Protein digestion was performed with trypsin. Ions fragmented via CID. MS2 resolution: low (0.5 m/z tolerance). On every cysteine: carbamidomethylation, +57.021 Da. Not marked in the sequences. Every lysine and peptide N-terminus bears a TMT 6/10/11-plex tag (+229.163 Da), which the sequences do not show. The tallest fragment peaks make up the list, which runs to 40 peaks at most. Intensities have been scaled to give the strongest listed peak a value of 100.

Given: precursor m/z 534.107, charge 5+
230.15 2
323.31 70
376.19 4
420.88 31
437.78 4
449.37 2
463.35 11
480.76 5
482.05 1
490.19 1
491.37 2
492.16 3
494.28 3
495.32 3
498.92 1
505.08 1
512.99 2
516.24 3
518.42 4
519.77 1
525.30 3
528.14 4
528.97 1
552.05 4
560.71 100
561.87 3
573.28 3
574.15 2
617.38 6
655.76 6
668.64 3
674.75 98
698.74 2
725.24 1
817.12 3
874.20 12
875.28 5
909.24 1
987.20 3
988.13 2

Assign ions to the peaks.
323.31 = y3^2; 376.19 = y1; 560.71 = y11^3; 573.28 = b3; 574.15 = b3 13C; 674.75 = b15^3; 698.74 = y15^3; 874.20 = b6; 875.28 = b6 13C; 987.20 = b7

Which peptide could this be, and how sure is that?
ETLEDGLPVHDGKGDIRK
Match probability: 99%